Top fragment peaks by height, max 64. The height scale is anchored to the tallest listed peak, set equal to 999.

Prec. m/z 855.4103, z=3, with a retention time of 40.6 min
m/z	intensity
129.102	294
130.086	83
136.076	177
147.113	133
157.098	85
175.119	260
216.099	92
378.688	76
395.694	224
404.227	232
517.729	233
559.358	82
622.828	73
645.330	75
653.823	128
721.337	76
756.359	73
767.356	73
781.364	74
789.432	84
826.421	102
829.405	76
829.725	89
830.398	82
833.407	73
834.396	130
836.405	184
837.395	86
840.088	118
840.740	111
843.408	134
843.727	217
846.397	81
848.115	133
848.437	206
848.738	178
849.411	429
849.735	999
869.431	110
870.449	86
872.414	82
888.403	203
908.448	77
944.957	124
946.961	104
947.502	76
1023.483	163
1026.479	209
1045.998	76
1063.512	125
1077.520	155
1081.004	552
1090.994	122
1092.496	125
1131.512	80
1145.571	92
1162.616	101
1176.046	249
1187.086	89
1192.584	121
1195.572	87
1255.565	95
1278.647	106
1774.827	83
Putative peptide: GRGLEYLYLNVHDEDRDDQTR
Posterior probability: 99%
Mods: none
Precursor error: +1.5 ppm
Matched intensity: 49%
Bond coverage: 12 of 20
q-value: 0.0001
Neutral mass: 2563.209 Da
Order not fixed by the main ion series: G3-L4, Y8-D13, R16-D17, Q19-T20
Annotation: 136.076 Imm-Y; 175.119 y1; 395.694 y6^2; 404.227 y3; 517.729 y8^2; 789.432 b7; 830.398 b14^2; 836.405 y20^3; 849.411 parent-18^3; 849.735 parent-17^3; 888.403 y14^2; 944.957 y15^2; 1023.483 b17^2; 1026.479 y16^2; 1081.004 b18^2; 1090.994 y17^2; 1176.046 y19^2; 1195.572 b20^2; 1774.827 b15

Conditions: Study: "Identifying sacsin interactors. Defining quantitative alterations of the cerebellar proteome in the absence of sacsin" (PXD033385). Species listed for the study: Homo sapiens and Mus musculus. Conditions of this sample: strain: C57BL/6; material: cerebellum; genotype: Sacs knockout; extract: whole tissue lysate (8 M urea); method: Orbitrap Exploris 480. Protein digestion was performed with trypsin. Fragmented using HCD.